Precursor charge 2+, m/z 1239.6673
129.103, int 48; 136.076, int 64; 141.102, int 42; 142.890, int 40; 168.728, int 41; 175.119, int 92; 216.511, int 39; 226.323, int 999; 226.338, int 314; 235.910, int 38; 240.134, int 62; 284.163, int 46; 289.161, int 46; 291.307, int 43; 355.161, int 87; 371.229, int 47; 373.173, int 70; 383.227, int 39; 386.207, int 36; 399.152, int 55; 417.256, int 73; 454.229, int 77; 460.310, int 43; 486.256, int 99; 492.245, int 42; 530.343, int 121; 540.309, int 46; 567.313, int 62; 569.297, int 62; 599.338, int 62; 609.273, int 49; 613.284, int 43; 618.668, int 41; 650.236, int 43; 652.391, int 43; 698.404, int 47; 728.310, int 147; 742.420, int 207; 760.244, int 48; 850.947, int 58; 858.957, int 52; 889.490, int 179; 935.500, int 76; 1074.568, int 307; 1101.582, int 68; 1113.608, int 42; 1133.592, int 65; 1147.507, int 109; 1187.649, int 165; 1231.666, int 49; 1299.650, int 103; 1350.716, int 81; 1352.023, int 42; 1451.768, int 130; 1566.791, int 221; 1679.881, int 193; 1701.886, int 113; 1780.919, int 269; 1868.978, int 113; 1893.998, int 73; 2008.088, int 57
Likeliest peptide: LVDGSLLTLDTYLGQFPDIKNR
Match confidence: very high, 99%
Modified residues: none | Molecular formula: C112H180N28O35 | Monoisotopic mass: 2477.3166 Da | Bond coverage: 15 of 21 | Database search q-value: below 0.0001 | Taxon: Rattus norvegicus | Residues whose order the peaks leave open: L1-V2, D3-L6, G14-Q15, P17-D18
Fragment matches: 136.076: imm. Y | 175.119: y1 | 289.161: y2 | 371.229: int GSLL | 373.173: int DGSL | 417.256: y3 | 454.229: b5-H2O | 530.343: y4 | 567.313: b6-H2O | 698.404: b7 | 742.420: y6 | 889.490: y7 | 1074.568: y9 | 1133.592: y20^2 | 1187.649: y10 | 1350.716: y11 | 1451.768: y12 | 1566.791: y13 | 1679.881: y14 | 1780.919: y15 | 1893.998: y16

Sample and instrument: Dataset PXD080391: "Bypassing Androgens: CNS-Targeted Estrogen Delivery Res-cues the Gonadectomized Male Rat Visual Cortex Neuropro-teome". The sample was obtained from Rattus norvegicus. The sample: strain: Brown Norway; material: visual cortex. Enzyme: trypsin. The instrument in this experiment was Orbitrap Exploris 480.